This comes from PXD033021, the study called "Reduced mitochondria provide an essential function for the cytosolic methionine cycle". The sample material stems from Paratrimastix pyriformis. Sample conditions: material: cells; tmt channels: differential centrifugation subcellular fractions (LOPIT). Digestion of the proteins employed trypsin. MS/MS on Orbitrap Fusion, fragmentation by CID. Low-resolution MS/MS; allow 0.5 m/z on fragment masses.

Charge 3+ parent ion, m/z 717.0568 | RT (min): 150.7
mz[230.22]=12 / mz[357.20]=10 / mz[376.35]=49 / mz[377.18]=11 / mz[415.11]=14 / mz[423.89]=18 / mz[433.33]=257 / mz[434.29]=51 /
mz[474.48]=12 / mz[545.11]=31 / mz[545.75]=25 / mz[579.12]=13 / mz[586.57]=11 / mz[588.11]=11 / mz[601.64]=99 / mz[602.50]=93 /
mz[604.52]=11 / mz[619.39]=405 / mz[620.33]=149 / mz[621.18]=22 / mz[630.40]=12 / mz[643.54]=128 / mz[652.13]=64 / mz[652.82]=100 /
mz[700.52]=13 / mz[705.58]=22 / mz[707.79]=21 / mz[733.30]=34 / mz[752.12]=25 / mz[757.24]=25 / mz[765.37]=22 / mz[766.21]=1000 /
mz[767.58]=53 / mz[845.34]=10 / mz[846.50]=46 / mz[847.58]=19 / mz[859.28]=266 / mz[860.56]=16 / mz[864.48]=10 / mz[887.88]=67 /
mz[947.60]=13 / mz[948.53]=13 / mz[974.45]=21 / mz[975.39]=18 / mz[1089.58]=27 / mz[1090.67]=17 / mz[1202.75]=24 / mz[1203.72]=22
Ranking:
1. [TMT6plex]-SDDSVLQDITQVWGK[TMT6plex], secure
Modified residues: a TMT 6/10/11-plex tag on the N-terminus and a TMT 6/10/11-plex tag on K15
Elemental formula: C89[13C]8H155N21[15N]2O31
Precursor error: +0.8 ppm
Taxon: Paratrimastix pyriformis
Neutral mass: 2148.149 Da
Order taken from the database: S1-V5, L6-Q7, T10-V12
Assignments: 376.35 (y1) | 433.33 (y2) | 619.39 (y3) | 947.60 (y6) | 733.30 (b5) | 974.45 (b7) | 1089.58 (b8) | 1202.75 (b9) | 601.64 (b9^2+) | 766.21 (b12^2+) | 643.54 (b10-H2O^2+ or y9-H2O^2+) | 652.82 (b10^2+ or y9^2+) | 859.28 (b13^2+ or y13^2+) | 377.18 (y1 iso1) | 434.29 (y2 iso1) | 620.33 (y3 iso1) | 1090.67 (b8 iso1) | 1203.72 (b9 iso1)